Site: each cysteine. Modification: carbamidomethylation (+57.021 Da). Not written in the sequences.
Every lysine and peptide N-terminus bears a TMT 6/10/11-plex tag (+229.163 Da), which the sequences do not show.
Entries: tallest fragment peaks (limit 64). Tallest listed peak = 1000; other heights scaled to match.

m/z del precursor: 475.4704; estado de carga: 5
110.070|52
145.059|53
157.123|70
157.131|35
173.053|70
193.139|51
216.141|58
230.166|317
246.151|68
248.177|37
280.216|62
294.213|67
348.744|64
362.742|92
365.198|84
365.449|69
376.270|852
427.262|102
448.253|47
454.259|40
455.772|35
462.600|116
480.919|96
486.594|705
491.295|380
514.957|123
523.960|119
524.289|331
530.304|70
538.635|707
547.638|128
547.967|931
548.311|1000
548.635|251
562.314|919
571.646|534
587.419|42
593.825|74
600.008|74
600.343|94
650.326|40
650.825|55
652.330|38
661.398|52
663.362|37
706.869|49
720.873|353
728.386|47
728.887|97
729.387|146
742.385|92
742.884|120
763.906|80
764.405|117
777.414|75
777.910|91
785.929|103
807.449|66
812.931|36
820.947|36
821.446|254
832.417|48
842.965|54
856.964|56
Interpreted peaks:
376.270 → y1
491.295 → y2
246.151 → y2++
548.311 → y3
661.398 → y4
587.419 → b1
294.213 → b1++
362.742 → b2++
427.262 → b3++
455.772 → b4++
593.825 → b6++
448.253 → b7+++
729.387 → b8++
486.594 → b8+++
785.929 → b9++
524.289 → b9+++
821.446 → b10++
547.967 → b10+++
856.964 → b11++
571.646 → b11+++
530.304 → y3-H2O
663.362 → b7-NH3++
720.873 → b8-NH3++
777.414 → b9-NH3++
812.931 → b10-NH3++
145.059 → int GD-CO
173.053 → int GD
110.070 → Imm-H
230.166 → whole tag
777.910 → b9-NH3++ isotope
Candidate peptides:
1. KHEGFERDLAALGDK (prob. 0.99)
Modified residues: only the fixed ones
Protein's organism: Mus musculus
Order taken from the database: F5-E6

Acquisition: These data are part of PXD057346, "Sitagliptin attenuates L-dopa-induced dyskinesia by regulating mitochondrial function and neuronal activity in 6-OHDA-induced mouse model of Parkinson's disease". Sample origin: Mus musculus. Conditions of this sample: run type: fraction series; material: striatum; mixed conditions: vehicle + L-dopa and sitagliptin + L-dopa; fraction: fraction 01. Protein digestion was performed with trypsin. Precursors were fragmented using HCD; instrument: Orbitrap Exploris 240.